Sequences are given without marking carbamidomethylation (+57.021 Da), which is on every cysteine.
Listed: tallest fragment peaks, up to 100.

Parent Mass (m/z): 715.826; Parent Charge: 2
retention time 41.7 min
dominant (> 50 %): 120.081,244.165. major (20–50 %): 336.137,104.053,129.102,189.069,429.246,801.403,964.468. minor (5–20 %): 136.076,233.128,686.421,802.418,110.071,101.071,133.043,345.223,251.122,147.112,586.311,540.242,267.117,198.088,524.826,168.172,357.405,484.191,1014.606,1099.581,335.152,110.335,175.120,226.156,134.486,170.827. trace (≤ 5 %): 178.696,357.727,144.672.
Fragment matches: 147.112 [y1+] | 244.165 [y2+] | 586.311 [y6+] | 801.403 [y8+] | 964.468 [y9+] | 189.069 [b2+] | 336.137 [b3+] | 129.102 [y1-H2O+] | 226.156 [y2-H2O+] | 101.071 [imm(Q)] | 104.053 [imm(M)] | 120.081 [imm(F)] | 136.076 [imm(Y)]
ID: MGFMYSQGDAVPK
How sure: near certain, 99%
Competing matches: none close
PTMs: none
Molecular formula: C63H95N15O19S2
Intensity explained: 67%
Cleavages seen: 7 of 12
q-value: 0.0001
From protein: Putative beta-lactamase HcpE (hcpE, O25021)
Protein's organism: Helicobacter pylori
Neutral mass: 1429.637 Da

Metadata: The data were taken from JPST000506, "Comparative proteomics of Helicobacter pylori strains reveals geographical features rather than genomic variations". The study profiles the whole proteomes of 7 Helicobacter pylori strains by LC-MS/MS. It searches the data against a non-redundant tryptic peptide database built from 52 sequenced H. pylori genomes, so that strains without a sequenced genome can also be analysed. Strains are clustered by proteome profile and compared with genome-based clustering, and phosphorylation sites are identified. Recorded for this sample: organism: Helicobacter pylori. Digested with trypsin.